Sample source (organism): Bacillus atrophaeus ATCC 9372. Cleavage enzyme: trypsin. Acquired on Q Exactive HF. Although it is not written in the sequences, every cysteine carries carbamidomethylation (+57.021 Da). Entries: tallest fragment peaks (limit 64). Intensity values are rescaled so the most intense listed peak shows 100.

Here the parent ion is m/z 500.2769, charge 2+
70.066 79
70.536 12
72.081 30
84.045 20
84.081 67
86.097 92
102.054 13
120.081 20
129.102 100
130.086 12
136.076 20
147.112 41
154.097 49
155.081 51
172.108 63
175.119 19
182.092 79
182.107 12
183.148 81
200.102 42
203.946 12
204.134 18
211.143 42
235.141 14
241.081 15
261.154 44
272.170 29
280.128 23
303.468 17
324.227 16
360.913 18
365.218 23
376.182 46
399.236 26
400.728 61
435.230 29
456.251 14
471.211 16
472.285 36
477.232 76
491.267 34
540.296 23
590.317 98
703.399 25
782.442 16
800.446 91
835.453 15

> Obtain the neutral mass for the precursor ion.
The expression (m/z − 1.00728) × 2 evaluates to 998.539 Da.

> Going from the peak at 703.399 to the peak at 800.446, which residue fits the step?
It works out to 97.047, which fits proline (P) (residue mass 97.053).

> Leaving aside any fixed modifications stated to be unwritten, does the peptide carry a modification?
Yep: deamidation on N7.

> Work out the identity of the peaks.
- y1, 147.112
- y2, 204.134
- y3, 261.154
- y4, 376.182
- y5, 477.232
- y6, 590.317
- y7, 703.399
- y8, 800.446
- y8 2+, 400.728
- b2, 200.102
- y1-H2O, 129.102
- y1-NH3, 130.086
- y8-H2O, 782.442
- b2-H2O, 182.092
- b3-NH3, 280.128
- a2, 172.108
- parent-H2O 2+, 491.267
- int(PI-CO), 183.148
- int(PI), 211.143
- int(PII), 324.227
- immonium P, 70.066
- immonium Q-NH3, 84.045
- immonium K-NH3, 84.081
- immonium L/I, 86.097

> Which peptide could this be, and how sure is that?
QAPIITN[Deamidated]GGK
Estimated probability: 99%

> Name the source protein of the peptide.
OxdC1 (BATR1942_09125, A0ABM5LXZ9), residues 239 to 248.